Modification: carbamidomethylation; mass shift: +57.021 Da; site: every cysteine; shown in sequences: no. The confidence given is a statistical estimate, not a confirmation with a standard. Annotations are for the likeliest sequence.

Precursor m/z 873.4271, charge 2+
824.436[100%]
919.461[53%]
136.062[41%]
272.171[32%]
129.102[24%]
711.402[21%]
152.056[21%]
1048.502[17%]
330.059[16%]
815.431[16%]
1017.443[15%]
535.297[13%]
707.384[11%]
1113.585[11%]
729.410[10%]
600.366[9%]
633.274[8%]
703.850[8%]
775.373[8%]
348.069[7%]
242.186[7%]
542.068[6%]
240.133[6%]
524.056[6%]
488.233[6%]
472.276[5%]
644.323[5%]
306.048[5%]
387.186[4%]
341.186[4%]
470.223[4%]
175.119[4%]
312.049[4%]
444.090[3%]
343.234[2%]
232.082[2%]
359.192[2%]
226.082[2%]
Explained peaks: y1 = 175.12, b2 = 242.19, y2 = 272.17, b3 = 343.23, internal-KTE = 359.19, internal-EKE = 387.19, internal-KEPD = 470.22, b4 = 472.28, internal-TEKE = 488.23, y5-98 = 535.30, b5 = 600.37, y5 = 633.27, y13-98^2 = 703.85, y7-98 = 707.38, b6-18 = 711.40, b6 = 729.41, prec-98^2 = 824.44, y9-98 = 919.46, y9 = 1017.44, y10-98 = 1048.50, b10 = 1113.59
Peptide matches: {"LKTEKEPDATPPS(ph)PR": "99%"}
Modified residues: phosphorylation on S13 | Molecular formula: C72H121N20O28P | Error: -0.0 ppm | Share of listed intensity explained: 66% | Bonds covered: 8 of 14 | Organism: Homo sapiens | Order taken from the database: L1-K2, P7-T10, P11-S13

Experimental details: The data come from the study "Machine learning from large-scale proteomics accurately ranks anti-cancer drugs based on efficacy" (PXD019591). The sample originates from Homo sapiens. Conditions of this sample: material: cancer cell line. Protein digestion was performed with trypsin. The instrument used was Q Exactive Plus.